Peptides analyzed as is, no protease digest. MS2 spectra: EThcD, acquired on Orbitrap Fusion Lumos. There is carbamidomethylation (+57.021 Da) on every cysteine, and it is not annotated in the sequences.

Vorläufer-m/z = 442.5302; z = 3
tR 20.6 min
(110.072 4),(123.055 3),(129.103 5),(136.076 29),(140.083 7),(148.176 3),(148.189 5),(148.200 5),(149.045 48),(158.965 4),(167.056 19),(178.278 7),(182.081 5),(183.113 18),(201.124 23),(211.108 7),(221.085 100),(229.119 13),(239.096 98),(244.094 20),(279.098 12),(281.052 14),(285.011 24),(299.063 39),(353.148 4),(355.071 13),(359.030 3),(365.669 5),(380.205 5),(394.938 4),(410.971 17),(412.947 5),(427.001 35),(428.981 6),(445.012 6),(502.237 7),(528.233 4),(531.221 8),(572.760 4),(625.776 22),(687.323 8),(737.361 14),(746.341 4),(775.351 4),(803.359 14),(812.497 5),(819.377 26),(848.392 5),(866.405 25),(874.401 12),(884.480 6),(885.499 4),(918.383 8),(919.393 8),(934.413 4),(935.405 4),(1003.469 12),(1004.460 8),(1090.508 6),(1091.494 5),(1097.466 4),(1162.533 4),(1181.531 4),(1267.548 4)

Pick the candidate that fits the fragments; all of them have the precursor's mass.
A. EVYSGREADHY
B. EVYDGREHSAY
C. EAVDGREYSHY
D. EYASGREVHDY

B, sequence EVYDGREHSAY.

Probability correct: 0.99
Ions assigned: 136.076 -> Y immonium; 819.377 -> y7+; 866.405 -> c7+; 201.124 -> a2+; 737.361 -> c6+; 803.359 -> z7+; 229.119 -> b2+; 1003.469 -> c8+; 919.393 -> z8+H+; 918.383 -> z8+; 502.237 -> c8++; 211.108 -> b2-H2O+; 1090.508 -> c9+; 182.081 -> y1+; 1097.466 -> y9+; 572.760 -> b10++; 528.233 -> b9-H2O++; 746.341 -> z6+; 934.413 -> y8+; 110.072 -> H immonium; 1181.531 -> z10+H+